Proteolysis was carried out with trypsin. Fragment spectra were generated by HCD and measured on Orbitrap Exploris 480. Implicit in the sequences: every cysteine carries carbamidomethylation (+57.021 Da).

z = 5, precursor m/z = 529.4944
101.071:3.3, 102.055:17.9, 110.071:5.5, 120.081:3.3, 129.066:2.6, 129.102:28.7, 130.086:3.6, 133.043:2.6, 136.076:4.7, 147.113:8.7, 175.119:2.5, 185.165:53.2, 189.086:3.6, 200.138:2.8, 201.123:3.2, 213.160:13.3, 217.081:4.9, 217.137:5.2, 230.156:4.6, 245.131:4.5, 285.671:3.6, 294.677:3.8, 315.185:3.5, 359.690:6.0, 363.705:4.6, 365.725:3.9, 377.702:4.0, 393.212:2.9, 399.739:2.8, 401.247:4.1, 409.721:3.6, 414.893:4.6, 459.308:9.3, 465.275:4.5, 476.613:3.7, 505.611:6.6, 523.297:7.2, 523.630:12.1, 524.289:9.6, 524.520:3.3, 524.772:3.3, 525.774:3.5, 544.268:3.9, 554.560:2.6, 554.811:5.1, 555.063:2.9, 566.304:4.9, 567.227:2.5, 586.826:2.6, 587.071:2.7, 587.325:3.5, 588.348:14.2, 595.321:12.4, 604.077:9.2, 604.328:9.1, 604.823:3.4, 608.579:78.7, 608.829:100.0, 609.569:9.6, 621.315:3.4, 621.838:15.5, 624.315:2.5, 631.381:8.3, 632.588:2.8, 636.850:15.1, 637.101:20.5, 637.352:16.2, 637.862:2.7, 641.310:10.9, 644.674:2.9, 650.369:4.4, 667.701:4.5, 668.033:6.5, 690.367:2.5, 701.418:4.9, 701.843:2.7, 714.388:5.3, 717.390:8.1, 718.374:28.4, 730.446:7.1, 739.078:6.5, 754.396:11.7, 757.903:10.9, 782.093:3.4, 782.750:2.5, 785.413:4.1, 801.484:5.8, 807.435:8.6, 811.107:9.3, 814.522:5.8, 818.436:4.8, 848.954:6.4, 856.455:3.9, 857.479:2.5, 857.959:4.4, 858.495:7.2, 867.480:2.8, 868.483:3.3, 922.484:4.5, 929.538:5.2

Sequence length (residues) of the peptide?
The peptide has 23 residues.

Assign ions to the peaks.
147.113,y1
459.308,y4
230.156,y4++
588.348,y5
294.677,y5++
717.390,y6
818.436,y7
409.721,y7++
621.838,y11++
414.893,y11+++
690.367,y12++
667.701,y17+++
739.078,y19+++
782.093,y20+++
811.107,y21+++
213.160,b2
129.102,y1-H2O
130.086,y1-NH3
285.671,y5-H2O++
185.165,a2
523.297,int HKKE
102.055,immonium E
110.071,immonium H
668.033,y17+++ 13C

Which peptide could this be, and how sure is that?
VISETLHKKEVHPVEVTEEGVRK
Posterior probability: 99%

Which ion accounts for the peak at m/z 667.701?
m/z 667.701 is identified as y17+++, representing the last 17 residues (HKKEVHPVEVTEEGVRK), charge 3+.

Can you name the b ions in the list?
b2.

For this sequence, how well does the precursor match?
By calculation the m/z is 529.4951, which means an error of -1.3 ppm.

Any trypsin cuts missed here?
Cleavage was missed after K8, K9 and R22, for a total of 3.